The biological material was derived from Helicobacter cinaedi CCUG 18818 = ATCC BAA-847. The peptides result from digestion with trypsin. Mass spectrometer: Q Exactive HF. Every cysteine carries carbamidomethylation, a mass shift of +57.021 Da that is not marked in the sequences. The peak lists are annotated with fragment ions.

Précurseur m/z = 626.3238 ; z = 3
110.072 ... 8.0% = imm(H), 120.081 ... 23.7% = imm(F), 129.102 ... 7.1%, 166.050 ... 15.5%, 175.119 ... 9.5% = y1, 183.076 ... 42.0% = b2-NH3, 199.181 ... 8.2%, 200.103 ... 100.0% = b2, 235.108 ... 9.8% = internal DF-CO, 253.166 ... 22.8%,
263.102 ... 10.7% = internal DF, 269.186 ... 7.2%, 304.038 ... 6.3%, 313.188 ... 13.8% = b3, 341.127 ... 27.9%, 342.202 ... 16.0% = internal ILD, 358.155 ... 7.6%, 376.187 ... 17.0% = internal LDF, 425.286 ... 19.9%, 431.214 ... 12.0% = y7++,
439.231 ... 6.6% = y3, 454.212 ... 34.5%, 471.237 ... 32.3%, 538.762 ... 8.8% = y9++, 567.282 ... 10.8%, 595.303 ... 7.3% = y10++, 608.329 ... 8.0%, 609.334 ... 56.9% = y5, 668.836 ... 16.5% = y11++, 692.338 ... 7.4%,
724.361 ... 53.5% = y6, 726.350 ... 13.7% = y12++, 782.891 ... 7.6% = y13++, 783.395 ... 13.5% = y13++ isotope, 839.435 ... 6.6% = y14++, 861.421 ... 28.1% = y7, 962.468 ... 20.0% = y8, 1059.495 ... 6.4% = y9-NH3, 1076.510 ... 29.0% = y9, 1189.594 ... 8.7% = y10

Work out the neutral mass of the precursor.
First m/z − 1.00728, then × 3: 1875.950 Da.

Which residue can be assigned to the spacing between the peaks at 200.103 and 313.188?
The gap comes to 113.085. The residue that fits is leucine or isoleucine (L/I), residue mass 113.084.

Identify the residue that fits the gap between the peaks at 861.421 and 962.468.
The match is threonine (T): gap 101.047, residue mass 101.048.

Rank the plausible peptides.
* AQILDFLNTHN[+0.9840]GIYTR: 99%

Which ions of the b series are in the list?
b2 and b3.

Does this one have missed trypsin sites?
None present.

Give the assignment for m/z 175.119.
The m/z 175.119 peak is y1, meaning the last residue (R), charge 1+.